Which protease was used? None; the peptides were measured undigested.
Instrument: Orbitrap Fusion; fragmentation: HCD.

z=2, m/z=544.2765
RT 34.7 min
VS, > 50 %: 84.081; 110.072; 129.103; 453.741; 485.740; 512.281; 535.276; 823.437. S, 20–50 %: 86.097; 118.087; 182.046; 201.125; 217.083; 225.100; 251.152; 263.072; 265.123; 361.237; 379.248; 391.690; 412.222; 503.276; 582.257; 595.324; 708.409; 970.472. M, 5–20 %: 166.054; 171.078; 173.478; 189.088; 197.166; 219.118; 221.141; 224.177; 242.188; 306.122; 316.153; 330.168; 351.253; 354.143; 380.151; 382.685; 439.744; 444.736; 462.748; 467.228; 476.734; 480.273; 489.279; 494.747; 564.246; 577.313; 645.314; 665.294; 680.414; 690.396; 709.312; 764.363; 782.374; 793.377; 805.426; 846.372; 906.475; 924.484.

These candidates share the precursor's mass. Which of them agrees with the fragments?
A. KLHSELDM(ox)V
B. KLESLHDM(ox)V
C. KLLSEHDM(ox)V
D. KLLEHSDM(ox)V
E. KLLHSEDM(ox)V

KLHSELDM(ox)V, candidate A.

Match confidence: very high, 99%
Peak assignments: 84.08 is imm(K-NH3), 86.10 is imm(L/I), 110.07 is imm(H), 118.09 is y1+, 189.09 is int(SE-CO), 201.13 is y2-CH4SO+, 217.08 is int(SE), 224.18 is b2-H2O+, 225.10 is int(HS), 242.19 is b2+, 251.15 is int(LH), 263.07 is int(DM(ox)), 265.12 is y2+, 316.15 is y3-CH4SO+, 330.17 is int(SEL), 351.25 is a3+, 354.14 is int(HSE), 361.24 is b3-H2O+, 379.25 is b3+, 380.15 is y3+, 412.22 is b7++, 467.23 is int(LHSE), 476.73 is b8-H2O++, 485.74 is b8++, 512.28 is p-CH4SO++, 535.28 is p-H2O++, 577.31 is b5-H2O+, 595.32 is b5+, 645.31 is y6-CH4SO+, 680.41 is a6+, 690.40 is b6-H2O+, 708.41 is b6+, 709.31 is y6+, 782.37 is y7-CH4SO+, 805.43 is b7-H2O+, 823.44 is b7+, 846.37 is y7+, 906.48 is b8-CH4SO+, 970.47 is b8+